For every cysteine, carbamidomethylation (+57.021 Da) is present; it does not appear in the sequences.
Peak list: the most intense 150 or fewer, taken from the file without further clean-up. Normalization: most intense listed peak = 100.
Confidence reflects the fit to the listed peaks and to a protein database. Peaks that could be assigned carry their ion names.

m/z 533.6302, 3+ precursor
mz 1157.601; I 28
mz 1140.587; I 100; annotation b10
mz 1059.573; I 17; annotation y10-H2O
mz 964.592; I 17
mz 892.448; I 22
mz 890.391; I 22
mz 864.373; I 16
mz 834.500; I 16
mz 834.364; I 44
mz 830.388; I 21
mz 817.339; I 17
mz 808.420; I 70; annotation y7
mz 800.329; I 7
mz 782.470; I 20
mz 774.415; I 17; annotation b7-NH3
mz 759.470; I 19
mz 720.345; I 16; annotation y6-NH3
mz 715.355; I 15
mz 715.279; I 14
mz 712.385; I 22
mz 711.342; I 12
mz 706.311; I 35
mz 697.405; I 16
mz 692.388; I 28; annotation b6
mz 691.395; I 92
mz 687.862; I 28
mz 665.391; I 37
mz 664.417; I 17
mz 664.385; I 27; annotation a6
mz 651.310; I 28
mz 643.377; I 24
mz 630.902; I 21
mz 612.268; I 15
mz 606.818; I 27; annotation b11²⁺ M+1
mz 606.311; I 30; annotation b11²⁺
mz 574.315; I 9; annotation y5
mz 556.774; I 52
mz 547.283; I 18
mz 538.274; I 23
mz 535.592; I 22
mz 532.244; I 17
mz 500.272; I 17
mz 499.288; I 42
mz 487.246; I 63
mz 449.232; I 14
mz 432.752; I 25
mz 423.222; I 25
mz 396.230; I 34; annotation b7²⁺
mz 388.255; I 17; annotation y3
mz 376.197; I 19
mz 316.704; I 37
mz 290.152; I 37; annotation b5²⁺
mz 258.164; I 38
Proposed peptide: HIRN[+0.9840]GIVAYDALQK
Confidence in the match: toss-up, 40%
Close rivals: n/a

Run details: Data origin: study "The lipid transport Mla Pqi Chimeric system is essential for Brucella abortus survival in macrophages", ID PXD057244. Sample: Brucella abortus. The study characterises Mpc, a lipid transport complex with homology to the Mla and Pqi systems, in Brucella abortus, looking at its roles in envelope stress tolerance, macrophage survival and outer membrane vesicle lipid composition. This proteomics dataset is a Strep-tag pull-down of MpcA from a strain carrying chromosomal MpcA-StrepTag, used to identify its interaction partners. Sample details: material: cell lysate; extract: Strep-tag affinity pull-down of MpcA (MagStrep XT beads). The digesting enzyme was trypsin. MS used: timsTOF Pro.